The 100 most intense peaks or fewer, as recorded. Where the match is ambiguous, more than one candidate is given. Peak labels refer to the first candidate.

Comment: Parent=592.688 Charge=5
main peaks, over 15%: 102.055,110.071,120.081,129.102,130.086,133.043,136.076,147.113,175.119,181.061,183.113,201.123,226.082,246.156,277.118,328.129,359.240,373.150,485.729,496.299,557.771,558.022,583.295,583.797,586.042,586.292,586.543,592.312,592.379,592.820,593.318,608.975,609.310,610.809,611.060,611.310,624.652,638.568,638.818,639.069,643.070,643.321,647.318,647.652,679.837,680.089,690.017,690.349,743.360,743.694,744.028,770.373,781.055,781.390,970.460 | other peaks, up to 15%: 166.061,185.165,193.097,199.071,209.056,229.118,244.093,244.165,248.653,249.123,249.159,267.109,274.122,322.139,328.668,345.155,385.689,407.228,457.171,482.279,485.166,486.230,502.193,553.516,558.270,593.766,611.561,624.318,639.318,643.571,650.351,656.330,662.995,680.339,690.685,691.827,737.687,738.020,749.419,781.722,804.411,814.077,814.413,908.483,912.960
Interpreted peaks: 175.119 = y1 +R, 246.156 = y2 +A, 359.240 = y3 +L, 496.299 = y4 +H, 248.653 = y4++, 656.330 = y5 +C(+57.02), 328.668 = y5++, 770.373 = y6 +N, 385.689 = y6++, 970.460 = y8 +AE, 485.729 = y8++, 691.827 = y12++, 912.960 = y16++, 608.975 = y16+++, 647.318 = y17+++ +D, 690.017 = y18+++ +K, 743.360 = y19+++ +C(+57.02), 781.055 = y20+++ +L, 814.077 = y21+++ +V, 244.093 = b2 +EN, 226.082 = b2-H2O, 373.150 = b3-H2O, 502.193 = b4-H2O, 102.055 = a1, 110.071 = H immonium, 120.081 = F immonium, 133.043 = C(cam) immonium, 486.230 = y8++ isotope, 609.310 = y16+++ isotope, 647.652 = y17+++ isotope, 690.349 = y18+++ isotope, 690.685 = y18+++ 2nd isotope, 743.694 = y19+++ isotope, 744.028 = y19+++ 2nd isotope, 781.390 = y20+++ isotope, 781.722 = y20+++ 2nd isotope, 814.413 = y21+++ isotope
Shortlist:
1) ENFEVLC(+57.02)KDGTRKPVTDAENC(+57.02)HLAR (prob. 99%)
Mods: carbamidomethylation on C7 and carbamidomethylation on C21
Explained intensity: 40%
Taxon: Bos taurus
Measured neutral mass: 2958.404 Da
Order not fixed by the main ion series: E1-N2, F3-E4, G10-K13, P14-D17, A18-E19

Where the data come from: Organisms in this study: Homo sapiens and Mycobacterium tuberculosis H37Rv. Peptides were produced with trypsin as the protease. Spectrometer: Q Exactive HF-X.